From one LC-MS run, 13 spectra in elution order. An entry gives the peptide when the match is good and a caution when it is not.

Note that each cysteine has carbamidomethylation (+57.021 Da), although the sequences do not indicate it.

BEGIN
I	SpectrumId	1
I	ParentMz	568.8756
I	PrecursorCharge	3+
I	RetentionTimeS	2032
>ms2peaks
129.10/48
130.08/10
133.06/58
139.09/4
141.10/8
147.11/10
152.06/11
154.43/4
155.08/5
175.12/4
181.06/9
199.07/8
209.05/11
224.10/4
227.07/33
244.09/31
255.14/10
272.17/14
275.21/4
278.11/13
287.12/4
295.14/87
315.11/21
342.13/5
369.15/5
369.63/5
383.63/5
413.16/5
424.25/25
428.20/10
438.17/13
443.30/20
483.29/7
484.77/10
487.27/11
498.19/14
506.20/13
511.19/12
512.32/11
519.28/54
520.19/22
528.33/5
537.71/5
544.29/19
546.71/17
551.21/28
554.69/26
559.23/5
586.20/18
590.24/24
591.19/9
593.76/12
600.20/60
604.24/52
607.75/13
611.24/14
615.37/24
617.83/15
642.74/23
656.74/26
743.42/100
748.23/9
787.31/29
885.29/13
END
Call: GSSHS[Phospho]PDHPGCLMEN, 95%
Mass error: -1.1 ppm; Protein match: Snurportin-1 (SNUPN, O95149)
Labelled peaks: 133.06 (y(1)), 244.09 (y(2)-H2O), 315.11 (internal PGC), 369.15 (b(4)), 428.20 (internal PGCL), 438.17 (b(5)-H3PO4), 511.19 (b(10)-H2O(2+)), 520.19 (b(10)(2+)), 551.21 (b(11)-H3PO4(2+)), 559.23 (internal PGCLM), 591.19 (b(11)-H2O(2+)), 600.20 (b(11)(2+)), 607.75 (b(12)-H3PO4(2+)), 656.74 (b(12)(2+)), 748.23 (b(7)), 787.31 (b(8)-H3PO4), 885.29 (b(8))

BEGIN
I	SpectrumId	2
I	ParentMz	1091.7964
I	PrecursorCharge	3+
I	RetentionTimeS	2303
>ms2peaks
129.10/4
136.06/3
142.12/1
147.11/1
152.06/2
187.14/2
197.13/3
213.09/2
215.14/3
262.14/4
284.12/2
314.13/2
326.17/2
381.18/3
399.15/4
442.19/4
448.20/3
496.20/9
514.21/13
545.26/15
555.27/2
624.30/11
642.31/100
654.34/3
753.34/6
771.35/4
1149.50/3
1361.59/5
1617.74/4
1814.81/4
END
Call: ITETGAVKPTGECSGEQS[Phospho]PDTNYEPPGEDK, 70%; else ITET[Phospho]GAVKPTGECSGEQSPDTNYEPPGEDK, 10%
Labelled peaks (first sequence): 129.10 (y(1)-H2O), 147.11 (y(1)), 187.14 (a(2)), 197.13 (b(2)-H2O), 213.09 (internal PD), 215.14 (b(2)), 262.14 (y(2)), 284.12 (internal PGE), 314.13 (internal PDT), 326.17 (b(3)-H2O), 381.18 (internal EPPG), 399.15 (internal PGED), 448.20 (y(4)), 496.20 (internal PPGED), 545.26 (y(5)), 555.27 (b(6)-H2O), 624.30 (y(6)-H2O), 642.31 (y(6)), 654.34 (b(7)-H2O), 753.34 (y(7)-H2O), 771.35 (y(7)), 1149.50 (y(10)), 1361.59 (y(12)), 1617.74 (b(16)), 1814.81 (b(18)-H3PO4)

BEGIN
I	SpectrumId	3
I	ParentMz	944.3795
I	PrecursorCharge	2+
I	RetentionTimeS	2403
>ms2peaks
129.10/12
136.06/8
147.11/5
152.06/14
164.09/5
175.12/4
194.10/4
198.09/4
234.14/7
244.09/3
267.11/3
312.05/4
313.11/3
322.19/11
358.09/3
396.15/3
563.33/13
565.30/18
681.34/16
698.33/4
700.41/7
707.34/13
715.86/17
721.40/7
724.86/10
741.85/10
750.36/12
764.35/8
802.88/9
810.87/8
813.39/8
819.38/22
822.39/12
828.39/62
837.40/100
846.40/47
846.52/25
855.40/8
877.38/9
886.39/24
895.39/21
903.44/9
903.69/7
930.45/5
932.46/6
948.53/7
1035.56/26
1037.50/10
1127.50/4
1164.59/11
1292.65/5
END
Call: S[Phospho]SSSS[Phospho]QESLNRPFSSK, 45%; else SS[Phospho]SSS[Phospho]QESLNRPFSSK, 25%; else SSS[Phospho]SS[Phospho]QESLNRPFSSK, 20%
Protein match: CLIP-associating protein 2 (CLASP2, O75122)
Labelled peaks (first sequence): 129.10 (y(1)-H2O), 147.11 (y(1)), 234.14 (y(2)), 244.09 (b(3)-H3PO4), 565.30 (y(5)), 681.34 (y(12)-H3PO4(2+)), 721.40 (y(6)), 724.86 (y(13)-H3PO4(2+)), 895.39 (prec-H3PO4(2+)), 948.53 (y(8)), 1035.56 (y(9)), 1164.59 (y(10)), 1292.65 (y(11))

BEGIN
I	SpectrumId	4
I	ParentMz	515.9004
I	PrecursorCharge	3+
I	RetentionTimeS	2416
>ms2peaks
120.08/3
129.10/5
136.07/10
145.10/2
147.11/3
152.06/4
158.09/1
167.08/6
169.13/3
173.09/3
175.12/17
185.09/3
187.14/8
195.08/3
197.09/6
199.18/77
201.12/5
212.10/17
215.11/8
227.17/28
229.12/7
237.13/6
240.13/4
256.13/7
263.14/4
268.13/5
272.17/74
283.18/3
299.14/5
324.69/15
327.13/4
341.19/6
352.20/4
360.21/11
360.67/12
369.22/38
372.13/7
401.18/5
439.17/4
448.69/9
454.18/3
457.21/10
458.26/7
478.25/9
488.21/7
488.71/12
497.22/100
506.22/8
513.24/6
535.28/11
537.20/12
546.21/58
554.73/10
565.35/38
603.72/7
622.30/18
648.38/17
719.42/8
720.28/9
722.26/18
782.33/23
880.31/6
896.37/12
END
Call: LLIDPNCSGHS[Phospho]PR, 99%
Mass error: -0.8 ppm; Protein match: Microprocessor complex subunit DGCR8 (DGCR8, Q8WYQ5)
Labelled peaks: 158.09 (y(1)-NH3), 175.12 (y(1)), 199.18 (a(2)), 201.12 (internal ID-CO), 212.10 (internal PN), 227.17 (b(2)), 229.12 (internal ID), 272.17 (y(2)), 327.13 (internal DPN), 341.19 (y(3)-H3PO4), 372.13 (internal PNC), 439.17 (y(3)), 448.69 (y(8)-H3PO4(2+)), 478.25 (y(4)-H3PO4), 497.22 (y(9)-H3PO4(2+)), 535.28 (y(5)-H3PO4), 537.20 (y(9)-H2O(2+)), 546.21 (y(9)(2+)), 554.73 (y(10)-H3PO4(2+)), 603.72 (y(10)(2+)), 622.30 (y(6)-H3PO4), 720.28 (y(6)), 782.33 (y(7)-H3PO4), 880.31 (y(7)), 896.37 (y(8)-H3PO4)

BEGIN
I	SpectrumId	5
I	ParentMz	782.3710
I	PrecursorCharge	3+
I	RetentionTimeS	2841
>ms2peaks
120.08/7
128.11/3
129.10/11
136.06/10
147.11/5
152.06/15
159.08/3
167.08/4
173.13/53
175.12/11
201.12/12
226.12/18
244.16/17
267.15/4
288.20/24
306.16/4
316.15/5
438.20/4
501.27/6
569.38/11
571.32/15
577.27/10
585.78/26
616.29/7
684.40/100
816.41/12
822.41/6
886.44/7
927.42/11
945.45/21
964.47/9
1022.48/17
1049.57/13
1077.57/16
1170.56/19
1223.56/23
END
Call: ASAS[Phospho]PDRIPSLPQETVDQEPK, 70%; else AS[Phospho]ASPDRIPSLPQETVDQEPK, 10%; else ASASPDRIPS[Phospho]LPQETVDQEPK, 10%
Protein match: Polycomb group protein ASXL1 (ASXL1, Q8IXJ9)
Labelled peaks (first sequence): 129.10 (y(1)-H2O), 147.11 (y(1)), 244.16 (y(2)), 316.15 (internal TVD), 501.27 (y(4)), 577.27 (y(10)-NH3(2+)), 585.78 (y(10)(2+)), 616.29 (y(5)), 816.41 (y(7)), 945.45 (y(8)), 1077.57 (b(11)-H3PO4), 1170.56 (y(10))

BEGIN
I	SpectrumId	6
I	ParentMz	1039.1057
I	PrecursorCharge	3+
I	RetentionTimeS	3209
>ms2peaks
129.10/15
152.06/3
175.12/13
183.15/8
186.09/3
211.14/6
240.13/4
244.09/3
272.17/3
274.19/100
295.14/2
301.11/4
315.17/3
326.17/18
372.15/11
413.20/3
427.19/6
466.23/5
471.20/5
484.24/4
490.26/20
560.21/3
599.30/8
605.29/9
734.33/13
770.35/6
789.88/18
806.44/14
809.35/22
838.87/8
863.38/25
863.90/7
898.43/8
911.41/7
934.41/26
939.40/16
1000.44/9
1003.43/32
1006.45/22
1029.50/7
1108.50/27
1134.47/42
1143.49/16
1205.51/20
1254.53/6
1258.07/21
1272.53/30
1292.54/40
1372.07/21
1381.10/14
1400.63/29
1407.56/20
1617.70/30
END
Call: AGQDMGLEHGFEKPLDSAMS[Phospho]AEEDTDVR, 99%
Mass error: +0.2 ppm; Protein match: M-phase phosphoprotein 8 (MPHOSPH8, Q99549)
Labelled peaks: 175.12 (y(1)), 183.15 (internal PL-CO), 186.09 (internal GQ), 211.14 (internal PL), 244.09 (internal QD), 274.19 (y(2)), 301.11 (internal GQD), 326.17 (internal PLD), 372.15 (b(4)), 413.20 (internal PLDS), 471.20 (internal EHGF), 484.24 (internal PLDSA), 490.26 (y(4)), 560.21 (b(6)), 605.29 (y(5)), 734.33 (y(6)), 809.35 (y(15)-H3PO4(2+)), 863.38 (y(7)), 911.41 (a(9)), 934.41 (y(8)), 939.40 (b(9)), 1003.43 (y(9)-H3PO4), 1006.45 (prec-H3PO4(3+)), 1108.50 (y(20)-H3PO4(2+)), 1134.47 (y(10)-H3PO4), 1143.49 (b(11)), 1205.51 (y(11)-H3PO4), 1254.53 (b(12)-H2O), 1258.07 (y(23)-H3PO4(2+)), 1272.53 (b(12)), 1292.54 (y(12)-H3PO4), 1381.10 (y(25)-H3PO4(2+)), 1400.63 (b(13)), 1407.56 (y(13)-H3PO4), 1617.70 (y(15)-H3PO4)

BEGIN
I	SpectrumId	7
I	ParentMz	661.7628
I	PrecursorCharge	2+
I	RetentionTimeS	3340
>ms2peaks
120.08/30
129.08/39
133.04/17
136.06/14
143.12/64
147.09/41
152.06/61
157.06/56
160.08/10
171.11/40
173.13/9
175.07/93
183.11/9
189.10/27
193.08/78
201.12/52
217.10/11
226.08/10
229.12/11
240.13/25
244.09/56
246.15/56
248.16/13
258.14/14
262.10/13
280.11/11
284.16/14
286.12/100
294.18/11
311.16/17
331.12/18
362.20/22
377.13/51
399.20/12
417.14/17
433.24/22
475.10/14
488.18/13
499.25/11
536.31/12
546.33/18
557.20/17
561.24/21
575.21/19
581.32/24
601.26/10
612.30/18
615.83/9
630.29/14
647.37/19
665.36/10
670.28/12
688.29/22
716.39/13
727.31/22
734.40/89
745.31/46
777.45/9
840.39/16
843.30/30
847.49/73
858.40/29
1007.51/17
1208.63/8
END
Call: GLSAS[Phospho]TMDLSSSS, 40%; else GLS[Phospho]ASTMDLSSSS, 30%; else GLSAST[Phospho]MDLSSSS, 25%
Protein match: Kinesin light chain 4 (KLC4, Q9NSK0)
Labelled peaks (first sequence): 143.12 (a(2)), 171.11 (b(2)), 175.07 (y(2)-H2O), 193.08 (y(2)), 240.13 (b(3)-H2O), 262.10 (y(3)-H2O), 280.11 (y(3)), 499.25 (b(6)-H3PO4), 630.29 (b(7)-H3PO4), 745.31 (b(8)-H3PO4), 843.30 (b(8)), 858.40 (b(9)-H3PO4)

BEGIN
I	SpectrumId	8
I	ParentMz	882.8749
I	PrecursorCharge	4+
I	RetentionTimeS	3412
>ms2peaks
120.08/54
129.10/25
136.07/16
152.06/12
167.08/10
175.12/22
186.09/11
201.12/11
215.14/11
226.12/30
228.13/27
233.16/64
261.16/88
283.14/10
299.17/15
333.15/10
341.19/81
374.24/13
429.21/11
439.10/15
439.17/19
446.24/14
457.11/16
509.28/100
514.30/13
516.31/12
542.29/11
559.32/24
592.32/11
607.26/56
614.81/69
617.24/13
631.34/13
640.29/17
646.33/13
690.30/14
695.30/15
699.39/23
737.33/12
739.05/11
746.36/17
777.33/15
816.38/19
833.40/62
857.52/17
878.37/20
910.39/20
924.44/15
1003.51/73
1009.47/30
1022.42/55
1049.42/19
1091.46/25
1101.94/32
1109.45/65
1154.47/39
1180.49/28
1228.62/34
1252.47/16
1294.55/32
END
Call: [Acetyl]-MDVAES[Phospho]PERDPHSPEDEEQPQGLSDDDILR, 80%; else [Acetyl]-MDVAESPERDPHS[Phospho]PEDEEQPQGLSDDDILR, 10%
Protein match: Zinc finger CCCH domain-containing protein 18 (ZC3H18, Q86VM9)
Labelled peaks (first sequence): 175.12 (y(1)), 283.14 (internal PQG), 299.17 (internal QGL), 516.31 (y(4)), 614.81 (y(11)(2+)), 631.34 (y(5)), 746.36 (y(6)), 816.38 (y(7)-NH3), 833.40 (y(7)), 878.37 (prec-H2O(4+)), 1003.51 (y(9)), 1101.94 (b(19)-H3PO4(2+)), 1154.47 (b(10)-H3PO4), 1228.62 (y(11)), 1252.47 (b(10))

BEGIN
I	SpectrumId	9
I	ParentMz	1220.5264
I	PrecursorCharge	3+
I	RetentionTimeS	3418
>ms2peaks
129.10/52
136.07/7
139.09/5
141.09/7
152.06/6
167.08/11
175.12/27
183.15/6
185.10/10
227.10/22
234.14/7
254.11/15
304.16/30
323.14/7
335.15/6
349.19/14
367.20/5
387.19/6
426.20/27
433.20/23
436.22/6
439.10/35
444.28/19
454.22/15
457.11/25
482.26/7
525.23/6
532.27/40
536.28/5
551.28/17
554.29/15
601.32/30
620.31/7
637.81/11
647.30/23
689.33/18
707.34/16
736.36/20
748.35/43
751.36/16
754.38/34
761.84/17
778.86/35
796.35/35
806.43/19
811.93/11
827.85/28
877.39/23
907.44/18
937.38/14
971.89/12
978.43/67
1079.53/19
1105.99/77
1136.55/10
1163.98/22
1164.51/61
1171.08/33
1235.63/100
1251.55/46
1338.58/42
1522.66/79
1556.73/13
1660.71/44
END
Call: EAKPGAAEPEVGVPSSLS[Phospho]PSS[Phospho]PSSSWTETDVEER, 85%; else EAKPGAAEPEVGVPS[Phospho]SLSPSS[Phospho]PSSSWTETDVEER, 5%
Mass error: -0.7 ppm; Protein match: 2',5'-phosphodiesterase 12 (PDE12, Q6L8Q7)
Labelled peaks (first sequence): 175.12 (y(1)), 227.10 (internal EP), 304.16 (y(2)), 426.20 (internal PGAAE), 433.20 (y(3)), 482.26 (internal PEVGV), 532.27 (y(4)), 536.28 (b(6)-H2O), 554.29 (b(6)), 647.30 (y(5)), 736.36 (b(8)-H2O), 748.35 (y(6)), 754.38 (b(8)), 761.84 (y(13)(2+)), 796.35 (y(14)-H3PO4(2+)), 877.39 (y(7)), 937.38 (y(16)(2+)), 971.89 (y(17)-H3PO4(2+)), 978.43 (y(8)), 1079.53 (b(11)), 1136.55 (b(12)), 1163.98 (y(21)-H3PO4(2+)), 1164.51 (y(9)), 1235.63 (b(13)), 1251.55 (y(10)), 1338.58 (y(11)), 1522.66 (y(13))

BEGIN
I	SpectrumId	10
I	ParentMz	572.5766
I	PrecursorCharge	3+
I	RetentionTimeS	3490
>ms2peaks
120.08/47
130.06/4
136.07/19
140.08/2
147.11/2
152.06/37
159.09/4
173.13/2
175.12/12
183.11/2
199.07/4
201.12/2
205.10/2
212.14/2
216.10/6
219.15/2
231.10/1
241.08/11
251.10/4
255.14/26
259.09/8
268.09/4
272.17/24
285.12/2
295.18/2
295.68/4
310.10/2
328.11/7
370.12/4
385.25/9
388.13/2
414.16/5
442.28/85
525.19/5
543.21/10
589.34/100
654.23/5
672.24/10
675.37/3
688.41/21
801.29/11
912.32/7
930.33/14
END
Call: SQS[Phospho]EEEEEVFGIPR, 98%
Mass error: -0.4 ppm; Protein match: EF-hand calcium-binding domain-containing protein 4B (CRACR2A, Q9BSW2)
Labelled peaks: 120.08 (imm(F)), 175.12 (y(1)), 199.07 (b(2)-NH3), 205.10 (internal FG), 216.10 (b(2)), 231.10 (internal EE-CO), 241.08 (internal EE-H2O), 255.14 (y(2)-NH3), 259.09 (internal EE), 272.17 (y(2)), 285.12 (b(3)-H3PO4), 295.18 (y(5)(2+)), 370.12 (internal EEE-H2O), 385.25 (y(3)), 388.13 (internal EEE), 414.16 (b(4)-H3PO4), 442.28 (y(4)), 543.21 (b(5)-H3PO4), 589.34 (y(5)), 672.24 (b(6)-H3PO4), 688.41 (y(6)), 801.29 (b(7)-H3PO4), 930.33 (b(8)-H3PO4)

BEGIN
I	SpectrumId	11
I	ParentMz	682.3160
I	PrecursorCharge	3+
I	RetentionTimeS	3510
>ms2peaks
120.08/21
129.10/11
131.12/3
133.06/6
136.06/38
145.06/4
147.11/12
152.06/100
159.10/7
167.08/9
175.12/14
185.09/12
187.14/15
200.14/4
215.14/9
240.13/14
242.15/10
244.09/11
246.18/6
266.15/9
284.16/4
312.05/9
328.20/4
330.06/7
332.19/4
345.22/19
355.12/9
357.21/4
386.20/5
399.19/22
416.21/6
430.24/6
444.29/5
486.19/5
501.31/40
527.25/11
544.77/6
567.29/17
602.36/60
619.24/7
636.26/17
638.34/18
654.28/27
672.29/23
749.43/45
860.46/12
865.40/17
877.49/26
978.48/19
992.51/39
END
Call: GSGS[Phospho]QSSVPSVDQFTGVGIR, 30%; else GSGSQS[Phospho]SVPSVDQFTGVGIR, 30%; else GSGSQSS[Phospho]VPSVDQFTGVGIR, 30%; else GS[Phospho]GSQSSVPSVDQFTGVGIR, 5%
Protein match: Structural maintenance of chromosomes protein 3 (SMC3, Q9UQE7)
Labelled peaks (first sequence): 120.08 (imm(F)), 145.06 (b(2)), 167.08 (internal PS-H2O), 175.12 (y(1)), 185.09 (internal PS), 244.09 (internal DQ), 266.15 (internal SVP-H2O), 284.16 (internal SVP), 328.20 (y(3)-NH3), 345.22 (y(3)), 399.19 (internal PSVD), 430.24 (y(8)-H2O(2+)), 444.29 (y(4)), 486.19 (b(6)-H3PO4), 501.31 (y(5)), 527.25 (internal PSVDQ), 602.36 (y(6)), 638.34 (y(12)(2+)), 672.29 (b(8)-H3PO4), 749.43 (y(7)), 860.46 (y(8)-NH3), 877.49 (y(8)), 992.51 (y(9))

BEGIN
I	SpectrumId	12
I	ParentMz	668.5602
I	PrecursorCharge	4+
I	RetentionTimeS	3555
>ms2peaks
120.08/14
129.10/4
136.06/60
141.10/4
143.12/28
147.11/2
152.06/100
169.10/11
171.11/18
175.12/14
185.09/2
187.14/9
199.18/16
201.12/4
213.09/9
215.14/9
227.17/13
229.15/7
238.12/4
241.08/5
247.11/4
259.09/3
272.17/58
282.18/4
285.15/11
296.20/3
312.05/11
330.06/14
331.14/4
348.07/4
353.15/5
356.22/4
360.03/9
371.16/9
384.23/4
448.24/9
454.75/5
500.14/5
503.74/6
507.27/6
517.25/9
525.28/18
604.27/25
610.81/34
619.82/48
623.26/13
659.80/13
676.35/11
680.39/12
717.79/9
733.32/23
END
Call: GLNPDGTPALSTLGGFS[Phospho]PASKPSS[Phospho]PR, 70%; else GLNPDGTPALSTLGGFS[Phospho]PASKPS[Phospho]SPR, 5%; else GLNPDGT[Phospho]PALSTLGGFSPASKPSS[Phospho]PR, 5%
Protein match: Cyclin-L1 (CCNL1, Q9UK58)
Labelled peaks (first sequence): 120.08 (imm(F)), 143.12 (a(2)), 171.11 (b(2)), 175.12 (y(1)), 272.17 (y(2)), 282.18 (internal PAL), 285.15 (b(3)), 371.16 (internal PDGT), 384.23 (internal PASK), 454.75 (y(9)-H3PO4(2+)), 503.74 (y(9)(2+)), 525.28 (y(5)-H3PO4), 623.26 (y(5)), 717.79 (y(13)(2+))

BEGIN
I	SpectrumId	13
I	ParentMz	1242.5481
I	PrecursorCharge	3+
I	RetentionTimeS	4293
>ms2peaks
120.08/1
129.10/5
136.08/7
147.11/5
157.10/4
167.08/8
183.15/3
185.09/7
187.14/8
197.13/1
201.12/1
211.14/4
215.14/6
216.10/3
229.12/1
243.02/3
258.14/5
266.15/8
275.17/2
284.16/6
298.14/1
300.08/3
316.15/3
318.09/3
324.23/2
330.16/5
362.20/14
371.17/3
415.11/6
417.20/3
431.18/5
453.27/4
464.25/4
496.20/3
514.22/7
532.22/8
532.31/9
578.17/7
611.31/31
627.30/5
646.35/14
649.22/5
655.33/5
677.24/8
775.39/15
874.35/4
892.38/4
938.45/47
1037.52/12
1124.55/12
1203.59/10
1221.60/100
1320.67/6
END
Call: TLDSDISCPLLESDLAYS[Phospho]DDDVPSVYENGLSQK, 55%; else TLDSDISCPLLES[Phospho]DLAYSDDDVPSVYENGLSQK, 30%; else TLDSDISCPLLESDLAY[Phospho]SDDDVPSVYENGLSQK, 10%
Protein match: ATPase family AAA domain-containing protein 2 (ATAD2, Q6PL18)
Labelled peaks (first sequence): 129.10 (y(1)-H2O), 136.08 (imm(Y)), 147.11 (y(1)), 157.10 (internal PS-CO), 167.08 (internal PS-H2O), 183.15 (internal PL-CO), 185.09 (internal PS), 187.14 (a(2)), 197.13 (b(2)-H2O), 201.12 (internal IS), 211.14 (internal PL), 215.14 (b(2)), 216.10 (internal SQ), 229.12 (internal LD), 258.14 (y(2)-NH3), 266.15 (internal VPS-H2O), 275.17 (y(2)), 284.16 (internal VPS), 298.14 (internal LDS-H2O), 300.08 (internal DSD-H2O), 316.15 (internal LDS), 318.09 (internal DSD), 324.23 (internal PLL), 330.16 (b(3)), 362.20 (y(3)), 371.17 (internal CPL), 417.20 (b(4)), 431.18 (internal LDSD), 453.27 (internal PLLE), 532.22 (b(5)), 532.31 (y(5)), 611.31 (y(11)(2+)), 627.30 (b(6)-H2O), 646.35 (y(6)), 655.33 (internal PLLESD), 775.39 (y(7)), 874.35 (b(8)-H2O), 892.38 (b(8)), 938.45 (y(8)), 1037.52 (y(9)), 1124.55 (y(10)), 1203.59 (y(11)-H2O), 1221.60 (y(11)), 1320.67 (y(12))

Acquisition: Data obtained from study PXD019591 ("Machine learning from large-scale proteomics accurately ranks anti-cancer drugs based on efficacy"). The analysed material came from Homo sapiens. Sample details: material: cancer cell line. For digestion, trypsin was used. Mass spectrometer used: Q Exactive Plus.